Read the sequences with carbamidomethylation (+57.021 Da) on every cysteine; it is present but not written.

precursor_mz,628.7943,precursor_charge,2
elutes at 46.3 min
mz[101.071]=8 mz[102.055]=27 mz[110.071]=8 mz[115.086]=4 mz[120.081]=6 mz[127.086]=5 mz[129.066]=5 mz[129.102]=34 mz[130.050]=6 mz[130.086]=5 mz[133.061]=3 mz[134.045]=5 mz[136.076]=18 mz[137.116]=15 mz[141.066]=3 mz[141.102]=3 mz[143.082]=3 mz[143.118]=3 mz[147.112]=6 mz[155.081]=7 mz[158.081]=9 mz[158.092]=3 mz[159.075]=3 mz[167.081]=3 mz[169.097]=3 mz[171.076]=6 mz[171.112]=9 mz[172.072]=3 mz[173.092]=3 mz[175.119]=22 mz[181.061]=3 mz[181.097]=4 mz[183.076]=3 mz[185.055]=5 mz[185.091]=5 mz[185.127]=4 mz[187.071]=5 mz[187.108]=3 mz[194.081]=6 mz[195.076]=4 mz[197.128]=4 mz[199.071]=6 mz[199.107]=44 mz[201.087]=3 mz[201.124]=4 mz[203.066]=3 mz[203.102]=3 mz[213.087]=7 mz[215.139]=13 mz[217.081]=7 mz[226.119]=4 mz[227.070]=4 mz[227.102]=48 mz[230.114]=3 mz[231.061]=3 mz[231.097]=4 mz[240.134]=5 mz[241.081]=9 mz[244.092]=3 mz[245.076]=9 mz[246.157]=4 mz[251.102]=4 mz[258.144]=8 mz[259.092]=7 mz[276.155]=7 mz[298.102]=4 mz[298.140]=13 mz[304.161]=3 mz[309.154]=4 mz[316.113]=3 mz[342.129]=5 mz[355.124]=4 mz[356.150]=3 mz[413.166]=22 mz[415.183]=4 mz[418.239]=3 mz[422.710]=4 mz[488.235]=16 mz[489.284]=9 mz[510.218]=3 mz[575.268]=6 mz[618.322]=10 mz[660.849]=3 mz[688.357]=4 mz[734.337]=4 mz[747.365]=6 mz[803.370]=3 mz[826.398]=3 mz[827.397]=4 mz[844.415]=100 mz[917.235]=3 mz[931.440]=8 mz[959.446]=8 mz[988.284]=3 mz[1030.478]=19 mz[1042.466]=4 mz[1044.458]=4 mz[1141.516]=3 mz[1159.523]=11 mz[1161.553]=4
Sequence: PEADPEEATAAR
Est. probability: 99%
Modifications: none | Formula: C51H81N15O22 | Calculated monoisotopic mass: 1255.5681 Da | Precursor mass error: +4.8 ppm | Explained intensity: 54% | From protein: Protein AATF (AATF, Q9NY61) | Residues: 24-35
Assigned peaks:
* 175.12 = y1
* 246.16 = y2
* 418.24 = y4
* 618.32 = y6
* 747.37 = y7
* 844.42 = y8
* 422.71 = y8^2
* 959.45 = y9
* 1030.48 = y10
* 1159.52 = y11
* 227.10 = b2
* 298.14 = b3
* 413.17 = b4
* 510.22 = b5
* 158.09 = y1-NH3
* 826.40 = y8-H2O
* 827.40 = y8-NH3
* 1141.52 = y11-H2O
* 199.11 = a2
* 115.09 = int(AA-CO)
* 143.08 = int(AA)
* 155.08 = int(AT-H2O)
* 159.08 = int(AD-CO)
* 173.09 = int(AT)
* 183.08 = int(EA-H2O)
* 185.09 = int(DP-CO)
* 187.07 = int(AD)
* 201.09 = int(EA)
* 213.09 = int(DP)
* 231.10 = int(EE-CO)
* 241.08 = int(EE-H2O)
* 259.09 = int(EE)
* 298.10 = int(EAD-H2O)
* 316.11 = int(EAD)
* 342.13 = int(DPE)
* 102.06 = imm E

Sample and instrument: The analysed material came from Homo sapiens. Sample details: material: breast tumour tissue (FFPE) spiked with super-SILAC mix. Note that fragmentation was by HCD.